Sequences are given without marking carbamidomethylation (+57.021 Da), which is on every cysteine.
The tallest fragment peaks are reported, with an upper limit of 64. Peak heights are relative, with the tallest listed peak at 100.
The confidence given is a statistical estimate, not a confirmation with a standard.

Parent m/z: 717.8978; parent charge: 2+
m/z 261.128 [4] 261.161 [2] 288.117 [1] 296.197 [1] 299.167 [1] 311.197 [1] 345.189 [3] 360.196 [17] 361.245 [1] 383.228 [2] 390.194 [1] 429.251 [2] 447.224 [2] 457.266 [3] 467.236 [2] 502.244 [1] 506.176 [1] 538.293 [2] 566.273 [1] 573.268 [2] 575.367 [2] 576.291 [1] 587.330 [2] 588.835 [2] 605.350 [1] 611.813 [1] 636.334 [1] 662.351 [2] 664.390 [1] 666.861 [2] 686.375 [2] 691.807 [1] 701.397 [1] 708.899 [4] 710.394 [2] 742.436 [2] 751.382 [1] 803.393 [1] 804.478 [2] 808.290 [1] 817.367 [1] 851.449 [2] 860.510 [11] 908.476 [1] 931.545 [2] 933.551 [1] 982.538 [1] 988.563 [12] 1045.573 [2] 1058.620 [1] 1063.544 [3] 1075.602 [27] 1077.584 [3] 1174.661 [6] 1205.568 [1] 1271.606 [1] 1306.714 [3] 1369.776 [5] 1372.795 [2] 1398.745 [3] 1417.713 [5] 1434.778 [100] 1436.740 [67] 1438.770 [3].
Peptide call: M(+15.99)LVSGAGDIK(+86.04)LTK
Confidence in the match: strong
Elemental formula: C62H111N15O21S
Monoisotopic mass: 1433.7800 Da
Backbone bonds with an ion: 7 of 12
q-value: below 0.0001
Fragment ions:
* 261.128 = b2+
* 296.197 = b3-CH4SO+
* 360.196 = b3+
* 361.245 = y3+
* 383.228 = b4-CH4SO+
* 447.224 = b4+
* 457.266 = y8-H2O++
* 538.293 = y10++
* 575.367 = y4+
* 636.334 = b12-NH3++
* 708.899 = p-H2O++
* 860.510 = y7+
* 931.545 = y8+
* 988.563 = y9+
* 1075.602 = y10+
* 1174.661 = y11+
* 1434.778 = p+

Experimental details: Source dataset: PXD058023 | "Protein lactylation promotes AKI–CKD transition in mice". The biological source of the sample is Mus musculus. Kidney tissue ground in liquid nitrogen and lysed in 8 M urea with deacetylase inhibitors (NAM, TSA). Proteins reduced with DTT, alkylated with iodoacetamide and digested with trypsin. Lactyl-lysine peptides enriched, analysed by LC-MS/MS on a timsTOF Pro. Recorded for this sample: material: kidney. The protease used was trypsin. Analysis was carried out on timsTOF Pro. These are deconvoluted peaks, so an ion of higher charge, the precursor included, can appear at its 1+ m/z.